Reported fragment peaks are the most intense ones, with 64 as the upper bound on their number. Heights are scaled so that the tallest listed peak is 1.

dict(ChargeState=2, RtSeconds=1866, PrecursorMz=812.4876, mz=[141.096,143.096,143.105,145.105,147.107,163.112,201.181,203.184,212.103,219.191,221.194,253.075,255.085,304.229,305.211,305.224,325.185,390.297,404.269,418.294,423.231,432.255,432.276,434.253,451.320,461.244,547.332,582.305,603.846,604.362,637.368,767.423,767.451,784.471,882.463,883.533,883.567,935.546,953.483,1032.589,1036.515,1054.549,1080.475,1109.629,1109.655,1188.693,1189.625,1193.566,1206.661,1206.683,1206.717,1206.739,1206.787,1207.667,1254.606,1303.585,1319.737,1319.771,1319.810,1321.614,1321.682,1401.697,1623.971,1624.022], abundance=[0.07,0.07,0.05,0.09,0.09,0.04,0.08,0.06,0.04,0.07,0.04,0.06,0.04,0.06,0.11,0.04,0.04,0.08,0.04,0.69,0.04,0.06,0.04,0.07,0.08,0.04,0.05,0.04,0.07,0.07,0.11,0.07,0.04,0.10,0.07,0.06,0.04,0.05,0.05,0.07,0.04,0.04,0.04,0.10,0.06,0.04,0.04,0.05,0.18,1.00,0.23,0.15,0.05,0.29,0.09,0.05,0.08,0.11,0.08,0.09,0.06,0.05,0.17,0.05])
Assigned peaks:
mz,ion
461.244,y4+
784.471,y7+ +PLI
883.533,y8+ +V
1109.629,y10+ +PE
1206.683,y11+ +P
603.846,y11++
418.294,b1+ +[iTRAQ8plex]-L
767.451,y7-NH3+
390.297,a1+
1623.971,parent+
305.211,intact tag
Candidate: [iTRAQ8plex]-LPPEVPLITGQR
Reliability: 90%
Chemical formula: C67[13C]7H126N19[15N]O20 | Monoisotopic mass: 1622.9662 Da | Matched intensity: 39% | Cleavages seen: 5 of 11 | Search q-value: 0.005 | Organism: Thermococcus eurythermalis | Observed mass: 1622.961 Da

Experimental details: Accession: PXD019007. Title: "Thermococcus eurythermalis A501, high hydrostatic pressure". Sample origin: Thermococcus eurythermalis. Cells lysed in urea/thiourea/CHAPS, reduced, alkylated, acetone precipitated, trypsin digested, 8-plex iTRAQ labelled, pooled, SCX fractionated into 20 fractions; nano-LC C18 35 min gradient, TripleTOF 5600 IDA. Experimental condition: strain: A501; material: cells; medium: Thermococcales rich medium; genome: CP008887-CP008888. Digestion: trypsin. Acquired on TripleTOF 5600.